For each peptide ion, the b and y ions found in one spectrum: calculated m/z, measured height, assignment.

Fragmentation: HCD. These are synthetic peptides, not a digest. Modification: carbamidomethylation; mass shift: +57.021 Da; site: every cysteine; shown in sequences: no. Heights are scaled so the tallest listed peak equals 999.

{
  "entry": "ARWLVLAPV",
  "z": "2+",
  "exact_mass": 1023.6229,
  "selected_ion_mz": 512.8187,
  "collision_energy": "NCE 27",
  "peak_mz": [215.139, 286.176, 370.234, 405.753, 527.309, 626.377, 739.461, 810.498],
  "intensity": [999, 80, 20, 20, 20, 70, 180, 989],
  "ion": ["y2", "y3", "b6^2", "b7^2", "b4", "b5", "b6", "b7"]
}

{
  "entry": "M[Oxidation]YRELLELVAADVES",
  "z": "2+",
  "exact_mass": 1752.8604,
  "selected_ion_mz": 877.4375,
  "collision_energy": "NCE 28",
  "peak_mz": [106.050, 235.092, 334.161, 449.188, 476.234, 520.225, 532.776, 582.310, 591.262, 596.250, 617.829, 653.347, 690.330, 709.334, 710.861, 760.395, 822.418, 824.916, 951.460, 1064.544, 1163.613, 1234.650, 1305.687, 1420.714, 1519.782],
  "intensity": [20, 140, 70, 30, 220, 40, 999, 959, 90, 10, 609, 180, 30, 60, 240, 20, 120, 10, 370, 529, 519, 220, 180, 210, 90],
  "ion": ["y1", "y2", "y3", "y4", "b7^2", "y5", "b8^2", "b9^2", "y6", "b4", "b10^2", "b11^2", "y7", "b5", "b12^2", "b13^2", "b6", "b14^2", "b7", "b8", "b9", "b10", "b11", "b12", "b13"]
}

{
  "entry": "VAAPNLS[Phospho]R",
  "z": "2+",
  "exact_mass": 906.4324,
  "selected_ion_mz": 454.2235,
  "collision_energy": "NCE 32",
  "peak_mz": [171.113, 175.119, 242.150, 333.652, 369.171, 569.244, 666.297, 737.334, 808.371],
  "intensity": [999, 140, 140, 130, 20, 20, 160, 80, 60],
  "ion": ["b2", "y1", "b3", "y5^2", "y6^2", "y4", "y5", "y6", "y7"]
}

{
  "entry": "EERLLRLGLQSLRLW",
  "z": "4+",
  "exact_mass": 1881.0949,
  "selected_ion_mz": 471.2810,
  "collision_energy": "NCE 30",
  "peak_mz": [205.097, 294.187, 318.181, 337.703, 399.235, 455.777, 458.274, 474.282, 484.288, 522.314, 540.830, 542.010, 560.009, 585.025, 587.366, 604.859, 621.378, 641.362, 648.375, 674.398, 704.917, 802.457],
  "intensity": [110, 20, 70, 20, 40, 60, 80, 480, 599, 220, 999, 20, 50, 60, 380, 250, 20, 10, 120, 869, 10, 30],
  "ion": ["y1", "y4^2", "y2", "y5^2", "b6^2", "b7^2", "y7^2", "y3", "b8^2", "b13^3", "b9^2", "y13^3", "b14^3", "y14^3", "y4", "b10^2", "y10^2", "b5", "b11^2", "y5", "b12^2", "y6"]
}

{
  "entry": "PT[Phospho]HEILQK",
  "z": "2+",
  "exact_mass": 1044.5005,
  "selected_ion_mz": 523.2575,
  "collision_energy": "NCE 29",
  "peak_mz": [147.113, 275.171, 279.074, 329.633, 384.224, 386.175, 388.255, 450.205, 501.340, 545.176, 630.382, 658.260, 767.441, 771.344, 899.402, 948.455],
  "intensity": [759, 290, 240, 30, 999, 30, 440, 60, 440, 140, 949, 240, 959, 170, 120, 50],
  "ion": ["y1", "y2", "b2", "b5^2", "y6^2", "b6^2", "y3", "b7^2", "y4", "b4", "y5", "b5", "y6", "b6", "b7", "y7"]
}

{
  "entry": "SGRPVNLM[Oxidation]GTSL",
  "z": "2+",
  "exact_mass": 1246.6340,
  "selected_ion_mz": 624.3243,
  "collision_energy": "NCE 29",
  "peak_mz": [132.102, 219.134, 301.162, 320.182, 362.709, 377.203, 436.226, 464.737, 497.283, 515.261, 524.238, 558.777, 611.326, 724.410, 871.445, 928.467, 947.487, 1029.515, 1116.547],
  "intensity": [140, 809, 270, 40, 120, 40, 509, 230, 240, 400, 100, 170, 270, 669, 999, 370, 110, 789, 140],
  "ion": ["y1", "y2", "b3", "y3", "b7^2", "y4", "b8^2", "b9^2", "b5", "b10^2", "y5", "b11^2", "b6", "b7", "b8", "b9", "y9", "b10", "b11"]
}

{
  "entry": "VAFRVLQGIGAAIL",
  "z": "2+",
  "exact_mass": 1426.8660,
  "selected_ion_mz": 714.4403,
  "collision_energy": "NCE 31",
  "peak_mz": [132.102, 171.113, 245.186, 316.223, 407.750, 436.261, 444.282, 474.282, 492.803, 521.314, 556.832, 573.351, 592.351, 614.387, 686.435, 742.446, 814.493, 871.515, 984.599, 1041.620, 1112.657, 1183.695, 1296.779],
  "intensity": [50, 120, 400, 30, 30, 160, 20, 50, 190, 999, 430, 40, 100, 20, 200, 20, 330, 310, 360, 160, 250, 969, 20],
  "ion": ["y1", "b2", "y2", "y3", "b7^2", "b8^2", "y5", "b4", "b9^2", "b10^2", "b11^2", "b5", "b12^2", "y7", "b6", "y8", "b7", "b8", "b9", "b10", "b11", "b12", "b13"]
}

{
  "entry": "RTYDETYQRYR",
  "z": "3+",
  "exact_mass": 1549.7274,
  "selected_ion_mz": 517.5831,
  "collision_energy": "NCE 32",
  "peak_mz": [175.119, 247.645, 258.156, 268.627, 311.675, 333.148, 338.182, 383.672, 393.206, 421.219, 443.730, 494.283, 508.251, 536.246, 565.765, 607.283, 622.342, 647.297, 665.289, 688.815, 697.820, 766.337, 929.400, 1057.458],
  "intensity": [300, 20, 40, 10, 40, 10, 150, 20, 60, 80, 729, 20, 999, 689, 50, 110, 20, 110, 250, 60, 310, 130, 30, 10],
  "ion": ["y1", "y3^2", "b2", "b4^2", "y4^2", "b5^2", "y2", "b6^2", "y5^2", "b3", "y6^2", "y3", "y7^2", "b4", "y8^2", "b9^2", "y4", "y9^2", "b5", "b10^2", "y10^2", "b6", "b7", "b8"]
}

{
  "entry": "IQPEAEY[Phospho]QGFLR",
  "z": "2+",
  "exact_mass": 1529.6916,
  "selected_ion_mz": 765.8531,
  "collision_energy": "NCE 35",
  "peak_mz": [175.119, 242.150, 288.203, 435.271, 492.293, 620.352, 645.282, 863.381, 992.424, 1063.461, 1192.503, 1289.556],
  "intensity": [290, 270, 100, 40, 180, 100, 300, 280, 230, 899, 170, 999],
  "ion": ["y1", "b2", "y2", "y3", "y4", "y5", "y10^2", "y6", "y7", "y8", "y9", "y10"]
}

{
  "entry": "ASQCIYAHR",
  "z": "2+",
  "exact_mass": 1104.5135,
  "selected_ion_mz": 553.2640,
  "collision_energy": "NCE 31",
  "peak_mz": [159.076, 175.119, 287.135, 312.178, 330.185, 383.215, 410.200, 447.166, 466.208, 474.229, 517.745, 546.278, 659.362, 723.313, 819.393, 931.409, 947.452],
  "intensity": [120, 250, 70, 260, 20, 400, 110, 130, 110, 110, 250, 989, 589, 20, 999, 40, 210],
  "ion": ["b2", "y1", "b3", "y2", "y5^2", "y3", "y6^2", "b4", "b8^2", "y7^2", "y8^2", "y4", "y5", "b6", "y6", "b8", "y7"]
}